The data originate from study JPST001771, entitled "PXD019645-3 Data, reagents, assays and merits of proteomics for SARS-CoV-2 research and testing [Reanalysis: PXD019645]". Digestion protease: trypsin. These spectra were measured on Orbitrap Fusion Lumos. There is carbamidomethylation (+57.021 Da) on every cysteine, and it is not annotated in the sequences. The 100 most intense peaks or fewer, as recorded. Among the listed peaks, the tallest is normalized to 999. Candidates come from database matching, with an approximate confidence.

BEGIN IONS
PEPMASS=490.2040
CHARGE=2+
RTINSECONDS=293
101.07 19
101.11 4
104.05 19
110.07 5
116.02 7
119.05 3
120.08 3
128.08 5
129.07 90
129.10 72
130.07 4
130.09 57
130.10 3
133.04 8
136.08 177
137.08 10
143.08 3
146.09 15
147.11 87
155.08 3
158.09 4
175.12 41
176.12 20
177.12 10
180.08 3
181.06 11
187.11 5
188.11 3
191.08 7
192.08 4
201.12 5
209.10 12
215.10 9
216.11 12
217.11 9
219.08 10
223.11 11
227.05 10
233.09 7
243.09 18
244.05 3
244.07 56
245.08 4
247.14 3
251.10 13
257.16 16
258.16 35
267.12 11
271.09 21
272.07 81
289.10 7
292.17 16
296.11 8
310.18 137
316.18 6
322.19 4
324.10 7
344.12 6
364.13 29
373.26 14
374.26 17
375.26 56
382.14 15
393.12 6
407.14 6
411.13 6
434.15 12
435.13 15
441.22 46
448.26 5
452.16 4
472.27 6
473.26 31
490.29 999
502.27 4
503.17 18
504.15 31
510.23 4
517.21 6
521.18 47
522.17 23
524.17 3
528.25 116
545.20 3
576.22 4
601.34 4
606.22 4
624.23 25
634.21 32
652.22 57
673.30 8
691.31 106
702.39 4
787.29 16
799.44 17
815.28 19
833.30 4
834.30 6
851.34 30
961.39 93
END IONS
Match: QCYSMYK, 0.99
Modifications: only the fixed ones | Precursor error: -0.5 ppm | Intensity explained: 42% | Bonds covered: 6 of 6 | Observed mass: 978.393 Da | Residues whose order the peaks leave open: none
Fragment annotation: a1 101.07, immonium K 101.11, immonium M 104.05, y1-H2O 129.10, y1-NH3 130.09, y1-H2O iso1 130.10, immonium C(cam) 133.04, immonium Y 136.08, immonium Y iso1 137.08, y1 147.11, int. SM-CO 191.08, int. SM 219.08, int. YS-CO 223.11, int. YS-H2O 233.09, int. YS 251.10, b2-H2O 271.09, b2-NH3 272.07, b2 289.10, y2-H2O 292.17, int. CY-CO 296.11, y2 310.18, int. CY 324.10, int. YSM-H2O 364.13, int. YSM 382.14, int. CYS-H2O 393.12, int. CYS 411.13, b3-H2O 434.15, b3-NH3 435.13, y3 441.22, b3 452.16, y4-H2O 510.23, b4-H2O 521.18, b4-NH3 522.17, y4 528.25, int. YSMY 545.20, b5-H2O 652.22, y5-H2O 673.30, y5 691.31, b6-H2O 815.28, y6 851.34